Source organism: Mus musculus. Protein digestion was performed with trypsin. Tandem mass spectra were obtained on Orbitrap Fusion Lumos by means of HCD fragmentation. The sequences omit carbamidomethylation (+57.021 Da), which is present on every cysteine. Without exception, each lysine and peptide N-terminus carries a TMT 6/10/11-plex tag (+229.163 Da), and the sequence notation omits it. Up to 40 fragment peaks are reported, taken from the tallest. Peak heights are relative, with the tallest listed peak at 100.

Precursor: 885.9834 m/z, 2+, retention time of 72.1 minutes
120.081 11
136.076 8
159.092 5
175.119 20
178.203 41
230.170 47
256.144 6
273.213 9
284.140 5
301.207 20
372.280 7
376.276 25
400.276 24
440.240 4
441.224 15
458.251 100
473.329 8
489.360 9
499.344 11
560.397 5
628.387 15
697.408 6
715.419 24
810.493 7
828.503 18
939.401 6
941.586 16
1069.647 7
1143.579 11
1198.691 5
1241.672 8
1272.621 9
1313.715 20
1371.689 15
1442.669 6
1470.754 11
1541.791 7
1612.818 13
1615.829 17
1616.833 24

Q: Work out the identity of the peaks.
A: 458.251 -> y3; 230.170 -> intact tag; 400.276 -> b2; 715.419 -> b5; 175.119 -> y1; 1313.715 -> b10; 301.207 -> b1; 828.503 -> b6; 941.586 -> b7; 1371.689 -> y11; 441.224 -> y3-NH3; 628.387 -> b4; 1143.579 -> y9; 1470.754 -> y12; 499.344 -> b3; 273.213 -> a1; 1272.621 -> y10; 372.280 -> a2; 810.493 -> b6-H2O; 1069.647 -> b8; 697.408 -> b5-H2O; 256.144 -> int. PW-CO; 159.092 -> immonium W; 284.140 -> int. PW; 1198.691 -> b9; 440.240 -> y3-H2O

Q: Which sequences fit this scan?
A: {"AVVESLLQEDPWR": "99%"}

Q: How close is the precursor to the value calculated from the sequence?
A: Since the calculated m/z is 885.9830, the error works out to +0.4 ppm.